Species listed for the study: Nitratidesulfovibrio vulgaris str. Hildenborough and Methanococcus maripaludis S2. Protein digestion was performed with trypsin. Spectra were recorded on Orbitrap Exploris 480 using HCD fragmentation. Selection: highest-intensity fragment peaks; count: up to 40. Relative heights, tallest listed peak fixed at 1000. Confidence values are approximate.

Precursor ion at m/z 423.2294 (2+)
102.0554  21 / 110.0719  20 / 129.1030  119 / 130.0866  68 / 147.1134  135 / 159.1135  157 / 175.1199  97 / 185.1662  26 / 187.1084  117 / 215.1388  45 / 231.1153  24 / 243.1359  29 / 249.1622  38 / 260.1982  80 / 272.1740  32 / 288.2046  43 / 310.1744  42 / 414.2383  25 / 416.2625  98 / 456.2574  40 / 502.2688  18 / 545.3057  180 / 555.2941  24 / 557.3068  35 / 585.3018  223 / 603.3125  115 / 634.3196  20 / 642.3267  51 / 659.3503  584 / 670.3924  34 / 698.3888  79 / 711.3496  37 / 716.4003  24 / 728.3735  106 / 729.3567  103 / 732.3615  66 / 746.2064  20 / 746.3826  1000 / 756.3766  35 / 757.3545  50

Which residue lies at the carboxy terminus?
R, arginine.

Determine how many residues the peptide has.
7 residues long.

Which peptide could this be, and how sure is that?
VSNEQLR
Chance of being right: 99%
Also possible: -

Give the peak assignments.
imm(E) = 102.0554; a2 = 159.1135; y1 = 175.1199; b2 = 187.1084; y2 = 288.2046; y3 = 416.2625; y4 = 545.3057; y5-17 = 642.3267; y5 = 659.3503; y6-18 = 728.3735; y6-17 = 729.3567; y6 = 746.3826

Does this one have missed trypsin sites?
Zero.

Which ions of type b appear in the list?
b2.

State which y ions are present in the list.
y1, y2, y3, y4, y5 and y6.